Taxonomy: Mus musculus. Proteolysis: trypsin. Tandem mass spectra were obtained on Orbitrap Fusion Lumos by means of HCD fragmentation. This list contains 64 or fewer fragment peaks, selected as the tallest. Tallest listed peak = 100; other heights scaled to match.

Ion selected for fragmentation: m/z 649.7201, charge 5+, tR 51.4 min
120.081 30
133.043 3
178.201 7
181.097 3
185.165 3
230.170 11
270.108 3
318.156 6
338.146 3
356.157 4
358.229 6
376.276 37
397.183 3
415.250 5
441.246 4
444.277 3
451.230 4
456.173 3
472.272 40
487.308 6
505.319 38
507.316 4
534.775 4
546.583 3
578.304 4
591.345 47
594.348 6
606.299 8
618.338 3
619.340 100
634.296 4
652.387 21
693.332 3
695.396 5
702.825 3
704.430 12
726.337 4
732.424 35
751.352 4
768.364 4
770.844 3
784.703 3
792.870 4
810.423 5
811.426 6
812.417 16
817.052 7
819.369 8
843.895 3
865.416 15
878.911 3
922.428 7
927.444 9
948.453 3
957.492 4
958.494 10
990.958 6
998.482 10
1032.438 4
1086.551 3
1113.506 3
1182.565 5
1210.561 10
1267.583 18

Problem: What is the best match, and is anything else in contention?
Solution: [+229.1629]-QGGFLPGGGSLHSAM[+15.9949]TPHGPDADC[+57.0215]FEK[+229.1629]
Conf.: confident, 98%
Runners-up: none close

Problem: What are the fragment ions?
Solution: imm(F) at 120.081, imm(C(cam)) at 133.043, cleaved tag at 230.170, int GPD at 270.108, int PGGGS at 356.157, b(1) at 358.229, y(1) at 376.276, b(2) at 415.250, a(3) at 444.277, b(3) at 472.272, y(2)-H2O at 487.308, y(2) at 505.319, a(4) at 591.345, b(4) at 619.340, y(9)²⁺ at 634.296, y(3) at 652.387, y(10)²⁺ at 702.825, a(5) at 704.430, b(5) at 732.424, y(11)²⁺ at 751.352, y(12)-H2O²⁺ at 792.870, y(4) at 812.417, y(5) at 927.444, y(6) at 998.482, y(7) at 1113.506, y(8) at 1210.561, y(9) at 1267.583

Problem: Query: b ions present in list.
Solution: b1, b2, b3, b4 and b5.

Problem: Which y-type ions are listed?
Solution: y1, y2, y3, y4, y5, y6, y7, y8, y9, y10 and y11.

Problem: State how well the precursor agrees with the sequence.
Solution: The computed m/z is 649.7169; the error is therefore +4.9 ppm.